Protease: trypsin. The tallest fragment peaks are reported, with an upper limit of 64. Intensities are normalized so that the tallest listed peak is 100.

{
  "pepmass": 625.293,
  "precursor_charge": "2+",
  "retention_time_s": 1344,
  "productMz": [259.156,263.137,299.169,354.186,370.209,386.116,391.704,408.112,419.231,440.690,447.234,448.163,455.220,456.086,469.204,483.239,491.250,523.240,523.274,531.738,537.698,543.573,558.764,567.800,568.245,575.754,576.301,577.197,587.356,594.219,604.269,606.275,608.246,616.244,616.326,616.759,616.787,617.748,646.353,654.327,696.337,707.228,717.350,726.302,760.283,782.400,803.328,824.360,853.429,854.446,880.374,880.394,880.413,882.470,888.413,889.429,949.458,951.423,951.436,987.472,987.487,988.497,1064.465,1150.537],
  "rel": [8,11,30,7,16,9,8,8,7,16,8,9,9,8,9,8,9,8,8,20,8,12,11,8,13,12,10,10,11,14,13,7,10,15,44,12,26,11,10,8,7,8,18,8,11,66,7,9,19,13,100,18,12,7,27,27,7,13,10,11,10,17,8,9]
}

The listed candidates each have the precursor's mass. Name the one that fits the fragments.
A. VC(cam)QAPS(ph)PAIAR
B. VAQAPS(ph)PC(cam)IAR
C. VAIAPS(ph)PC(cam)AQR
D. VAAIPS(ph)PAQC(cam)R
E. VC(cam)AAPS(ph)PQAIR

B - VAQAPS(ph)PC(cam)IAR. Count of matched b and y ions: 1 for A, 7 for B, 1 for C, 1 for D and 1 for E.

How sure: 99%
Fragment assignments:
299.169 → b3
370.209 → b4
391.704 → y7-H3PO4++
440.690 → y7++
491.250 → y9-H3PO4++
575.754 → y10++
576.301 → prec-H3PO4++
616.244 → b6-H2O
616.326 → y5
616.787 → prec-NH3++
782.400 → y7-H3PO4
853.429 → y8-H3PO4
880.374 → y7
951.423 → y8